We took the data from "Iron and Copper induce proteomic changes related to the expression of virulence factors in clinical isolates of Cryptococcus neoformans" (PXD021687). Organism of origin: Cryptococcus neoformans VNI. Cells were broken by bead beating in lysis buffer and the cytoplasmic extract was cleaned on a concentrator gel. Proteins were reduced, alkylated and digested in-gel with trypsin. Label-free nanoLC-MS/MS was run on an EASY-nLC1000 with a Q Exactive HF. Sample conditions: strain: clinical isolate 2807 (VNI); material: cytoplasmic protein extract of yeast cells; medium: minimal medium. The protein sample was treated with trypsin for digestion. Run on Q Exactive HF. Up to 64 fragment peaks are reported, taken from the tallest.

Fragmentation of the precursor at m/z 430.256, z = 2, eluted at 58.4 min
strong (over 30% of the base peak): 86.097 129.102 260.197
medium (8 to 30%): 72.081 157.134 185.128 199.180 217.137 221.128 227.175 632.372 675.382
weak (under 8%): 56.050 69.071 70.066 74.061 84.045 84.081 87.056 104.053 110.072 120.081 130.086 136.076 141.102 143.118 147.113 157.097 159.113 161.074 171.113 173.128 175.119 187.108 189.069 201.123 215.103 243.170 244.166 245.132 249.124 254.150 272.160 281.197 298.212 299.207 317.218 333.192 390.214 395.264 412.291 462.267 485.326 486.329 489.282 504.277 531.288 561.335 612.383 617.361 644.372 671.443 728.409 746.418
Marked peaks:
y1: 147.113
y2: 333.192
y3: 390.214
y4: 489.282
y6: 675.382
y7: 746.418
b2: 185.128
b3: 272.160
y1-H2O: 129.102
y1-NH3: 130.086
y7-H2O: 728.409
b3-H2O: 254.150
a2: 157.134
a3: 244.166
int VG: 157.097
int SV-CO: 159.113
int SV: 187.108
immonium V: 72.081
immonium K-NH3: 84.081
immonium L/I: 86.097
Candidates:
1) IASVVGWK [0.99]
PTMs: none
Elemental formula: C41H66N10O10
Calculated monoisotopic mass: 858.4963 Da
Share of listed intensity explained: 61%
Backbone bonds with an ion: 7 of 7
Protein: Hypoxia up-regulated 1 (CNAG_03899, J9VLF7)
Taxon: Cryptococcus neoformans
Stretches of unproven order: none